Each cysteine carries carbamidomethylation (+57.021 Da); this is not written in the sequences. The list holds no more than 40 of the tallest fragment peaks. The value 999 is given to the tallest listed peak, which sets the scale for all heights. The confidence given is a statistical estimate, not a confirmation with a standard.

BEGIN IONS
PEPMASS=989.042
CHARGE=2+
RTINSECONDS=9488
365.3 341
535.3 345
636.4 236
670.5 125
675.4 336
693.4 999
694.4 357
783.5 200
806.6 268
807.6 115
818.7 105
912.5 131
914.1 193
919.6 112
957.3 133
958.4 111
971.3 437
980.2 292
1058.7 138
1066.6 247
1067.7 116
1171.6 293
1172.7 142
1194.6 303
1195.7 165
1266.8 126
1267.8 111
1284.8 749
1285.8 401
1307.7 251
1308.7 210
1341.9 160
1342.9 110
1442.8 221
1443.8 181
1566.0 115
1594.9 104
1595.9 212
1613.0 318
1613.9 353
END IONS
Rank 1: DLLASGILQM[+15.9949]ILGTGISMK
Confidence: secure, 99%
Modified residues: oxidation on M10
Elemental formula: C86H153N21O27S2
Share of listed intensity explained: 86%
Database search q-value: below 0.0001
Measured neutral mass: 1976.069 Da
Residues whose order the peaks leave open: D1-L3, A4-I7, G15-I16, S17-K19
Annotated peaks: y7 at 693.4, b12 at 1284.8, b12 isotope at 1285.8, y7 isotope at 694.4, b16 isotope at 1613.9, y5 at 535.3, y3 at 365.3, y7-H2O at 675.4, b16 at 1613.0, y11 at 1194.6, b11 at 1171.6, prec-H2O^2+ at 980.2, y8 at 806.6, y12 at 1307.7, y10 at 1066.6, y6 at 636.4, b14 at 1442.8, b16-NH3 at 1595.9, y12 isotope at 1308.7, b8 at 783.5, b14 isotope at 1443.8, y11 isotope at 1195.7, b13 at 1341.9, b11 isotope at 1172.7, b12-H2O at 1266.8, b7 at 670.5, y10 isotope at 1067.7, y8 isotope at 807.6, y9 at 919.6, b13 isotope at 1342.9, y16^2+ at 818.7, b16-H2O at 1594.9

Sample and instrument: Species of origin: Magallana gigas. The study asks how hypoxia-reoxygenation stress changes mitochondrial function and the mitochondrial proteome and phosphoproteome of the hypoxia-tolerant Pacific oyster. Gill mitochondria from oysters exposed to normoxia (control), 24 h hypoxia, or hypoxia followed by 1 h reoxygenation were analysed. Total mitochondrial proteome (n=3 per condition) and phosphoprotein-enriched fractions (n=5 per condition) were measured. Sample conditions: material: gill mitochondria; extract: phosphoprotein-enriched mitochondrial proteins. Digestion: trypsin. Fragmentation by CID. Fragment m/z values are accurate only to about 0.5.